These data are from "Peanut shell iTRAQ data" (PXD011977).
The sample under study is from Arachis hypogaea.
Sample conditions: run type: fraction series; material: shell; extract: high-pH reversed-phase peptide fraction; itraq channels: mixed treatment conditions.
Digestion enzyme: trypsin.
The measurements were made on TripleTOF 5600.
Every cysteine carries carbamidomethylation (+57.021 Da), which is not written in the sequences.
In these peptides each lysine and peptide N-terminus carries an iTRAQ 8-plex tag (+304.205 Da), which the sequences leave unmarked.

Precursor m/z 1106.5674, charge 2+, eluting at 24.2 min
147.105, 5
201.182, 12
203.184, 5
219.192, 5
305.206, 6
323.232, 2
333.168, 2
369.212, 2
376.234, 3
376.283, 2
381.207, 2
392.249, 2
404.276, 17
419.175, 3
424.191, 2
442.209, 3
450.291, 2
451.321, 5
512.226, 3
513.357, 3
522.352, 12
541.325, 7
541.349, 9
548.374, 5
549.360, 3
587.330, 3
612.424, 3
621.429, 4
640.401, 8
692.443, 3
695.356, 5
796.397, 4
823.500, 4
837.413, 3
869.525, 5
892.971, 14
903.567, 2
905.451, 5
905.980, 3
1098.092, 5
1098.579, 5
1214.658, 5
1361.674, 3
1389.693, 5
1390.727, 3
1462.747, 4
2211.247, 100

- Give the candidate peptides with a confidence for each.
  #1 VHVTQEDFEMAVAK - 99%

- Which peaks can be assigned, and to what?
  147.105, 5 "unknown"
201.182, 12 "unknown"
203.184, 5 "unknown"
219.192, 5 "unknown"
305.206, 6 "unknown"
323.232, 2 "unknown"
333.168, 2 "unknown"
369.212, 2 "unknown"
376.234, 3 "unknown"
376.283, 2 "a1"
381.207, 2 "unknown"
392.249, 2 "unknown"
404.276, 17 "b1"
419.175, 3 "unknown"
424.191, 2 "unknown"
442.209, 3 "unknown"
450.291, 2 "unknown"
451.321, 5 "y1"
512.226, 3 "unknown"
513.357, 3 "a2"
522.352, 12 "y2"
541.325, 7 "unknown"
541.349, 9 "b2"
548.374, 5 "unknown"
549.360, 3 "unknown"
587.330, 3 "unknown"
612.424, 3 "a3"
621.429, 4 "y3"
640.401, 8 "b3"
692.443, 3 "unknown"
695.356, 5 "b9^2+"
796.397, 4 "b11^2+"
823.500, 4 "y5"
837.413, 3 "b12-NH3^2+"
869.525, 5 "b5"
892.971, 14 "unknown"
903.567, 2 "unknown"
905.451, 5 "unknown"
905.980, 3 "unknown"
1098.092, 5 "precursor-NH3^2+"
1098.579, 5 "unknown"
1214.658, 5 "y8"
1361.674, 3 "unknown"
1389.693, 5 "b9"
1390.727, 3 "unknown"
1462.747, 4 "unknown"
2211.247, 100 "unknown"

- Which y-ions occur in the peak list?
  y1, y2, y3, y5 and y8.

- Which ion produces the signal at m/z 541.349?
  The peak at m/z 541.349 is the ion b2, which here means the first 2 residues (VH), charge 1+.